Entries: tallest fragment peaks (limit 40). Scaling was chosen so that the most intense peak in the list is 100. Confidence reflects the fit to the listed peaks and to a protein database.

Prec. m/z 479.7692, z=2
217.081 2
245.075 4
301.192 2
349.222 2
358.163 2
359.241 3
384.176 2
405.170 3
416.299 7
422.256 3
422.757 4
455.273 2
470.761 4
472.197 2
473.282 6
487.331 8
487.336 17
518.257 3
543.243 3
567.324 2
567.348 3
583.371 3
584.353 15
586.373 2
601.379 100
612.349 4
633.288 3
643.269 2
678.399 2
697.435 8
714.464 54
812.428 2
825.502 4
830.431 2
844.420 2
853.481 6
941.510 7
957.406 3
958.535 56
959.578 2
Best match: DEINALKR
Assignment confidence: 75%
Measured neutral mass: 957.524 Da
Peak assignments:
- y5, 601.379
- precursor, 958.535
- y6, 714.464
- y4, 487.336
- y5-17, 584.353
- y6-17, 697.435
- y3, 416.299
- b2, 245.075
- precursor-18^2, 470.761
- y7-18, 825.502
- b5, 543.243
- y7^2, 422.256
- b3, 358.163
- a2, 217.081
- y6-17^2, 349.222
- y5^2, 301.192

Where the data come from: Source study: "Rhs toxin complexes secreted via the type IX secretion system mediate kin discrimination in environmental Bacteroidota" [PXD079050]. The sample is from Chryseobacterium nematophagum. Recorded for this sample: material: culture supernatant (secreted proteins); genotype: wild type; time: overnight culture; extract: TCA precipitation. The peptides come from proteins digested with trypsin. The peptides were measured on timsTOF HT.